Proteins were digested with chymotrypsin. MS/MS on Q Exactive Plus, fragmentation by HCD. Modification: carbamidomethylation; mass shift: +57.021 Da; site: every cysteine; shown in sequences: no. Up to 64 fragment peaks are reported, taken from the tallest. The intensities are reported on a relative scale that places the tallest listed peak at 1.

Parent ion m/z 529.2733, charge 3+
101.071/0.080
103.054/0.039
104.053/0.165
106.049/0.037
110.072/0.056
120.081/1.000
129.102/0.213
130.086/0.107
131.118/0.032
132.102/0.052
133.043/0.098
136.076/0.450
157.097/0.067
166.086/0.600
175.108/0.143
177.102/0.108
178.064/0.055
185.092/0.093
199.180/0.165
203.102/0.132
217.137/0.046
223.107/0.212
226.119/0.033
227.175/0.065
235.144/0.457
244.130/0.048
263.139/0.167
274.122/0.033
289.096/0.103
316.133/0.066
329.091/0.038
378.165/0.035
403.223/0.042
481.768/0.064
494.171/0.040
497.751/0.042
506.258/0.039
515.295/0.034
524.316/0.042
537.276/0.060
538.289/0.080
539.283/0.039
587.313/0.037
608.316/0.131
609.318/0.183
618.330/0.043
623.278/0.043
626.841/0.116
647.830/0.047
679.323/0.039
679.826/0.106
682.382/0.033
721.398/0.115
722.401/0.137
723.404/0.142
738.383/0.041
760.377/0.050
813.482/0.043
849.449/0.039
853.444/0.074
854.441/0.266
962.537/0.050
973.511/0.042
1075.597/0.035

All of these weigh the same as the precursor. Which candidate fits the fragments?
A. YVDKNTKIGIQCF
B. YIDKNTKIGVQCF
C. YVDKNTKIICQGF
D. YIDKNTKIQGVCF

Answer: C
b and y ion matches: 7 for A, 1 for B, 10 for C and 1 for D.

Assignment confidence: 0.99
Peak annotations:
y(1) 166.09
y(2) 223.11
b(2) 263.14
b(3) 378.17
b(4) 506.26
b(7) 849.45
b(8) 962.54
b(8) 2+ 481.77
b(9) 1075.60
b(10) 2+ 618.33
y(4)-NH3 494.17
b(10)-H2O 2+ 609.32
a(2) 235.14
internal II-CO 199.18
internal II 227.18
internal DK 244.13
internal IC 274.12
internal CQ 289.10
immonium Q 101.07
immonium F 120.08
immonium C(cam) 133.04
immonium Y 136.08